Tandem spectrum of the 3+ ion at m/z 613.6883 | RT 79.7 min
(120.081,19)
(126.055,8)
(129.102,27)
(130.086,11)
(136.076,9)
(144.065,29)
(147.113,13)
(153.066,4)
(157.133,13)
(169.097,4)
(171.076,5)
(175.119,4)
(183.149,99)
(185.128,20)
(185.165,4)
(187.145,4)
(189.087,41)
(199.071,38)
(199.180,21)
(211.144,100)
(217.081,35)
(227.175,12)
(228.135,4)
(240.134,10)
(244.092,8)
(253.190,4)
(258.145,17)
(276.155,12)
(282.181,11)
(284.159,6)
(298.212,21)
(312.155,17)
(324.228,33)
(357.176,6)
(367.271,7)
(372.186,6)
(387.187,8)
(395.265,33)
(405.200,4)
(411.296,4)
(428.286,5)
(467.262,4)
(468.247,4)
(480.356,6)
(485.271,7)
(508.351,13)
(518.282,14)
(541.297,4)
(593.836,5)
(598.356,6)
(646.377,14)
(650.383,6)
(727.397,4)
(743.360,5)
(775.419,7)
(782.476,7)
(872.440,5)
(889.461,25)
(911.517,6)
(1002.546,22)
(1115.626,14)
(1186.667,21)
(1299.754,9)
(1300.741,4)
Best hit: DTLPLIALINEKLEEK [0.99]
Molecular formula: C83H143N19O27
Monoisotopic mass: 1838.0401 Da
Precursor mass error: +1.6 ppm
Explained intensity: 51%
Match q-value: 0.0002
Observed mass: 1838.043 Da
Matched peaks: y_1 (147.113) | y_2 (276.155) | y_3 (405.200) | y_4 (518.282) | y_5 (646.377) | y_6 (775.419) | y_7 (889.461) | y_8 (1002.546) | y_9 (1115.626) | y_10 (1186.667) | y_10++ (593.836) | y_11 (1299.754) | y_11++ (650.383) | b_2 (217.081) | y_1-H2O (129.102) | y_1-NH3 (130.086) | y_2-H2O (258.145) | y_3-H2O (387.187) | y_7-NH3 (872.440) | b_2-H2O (199.071) | b_3-H2O (312.155) | a_2 (189.087) | int(LIA) (298.212) | int(LPL) (324.228) | int(INE) (357.176) | int(NEK) (372.186) | int(PLIA) (395.265) | int(LIAL) (411.296) | int(INEK) (485.271) | int(PLIAL) (508.351)

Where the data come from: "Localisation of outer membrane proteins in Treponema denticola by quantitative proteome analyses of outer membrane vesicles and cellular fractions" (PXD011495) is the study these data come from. The sample under study is from Treponema denticola ATCC 35405. Conditions of this sample: strain: ATCC 35405. Cleavage enzyme: trypsin. Acquired on Q Exactive.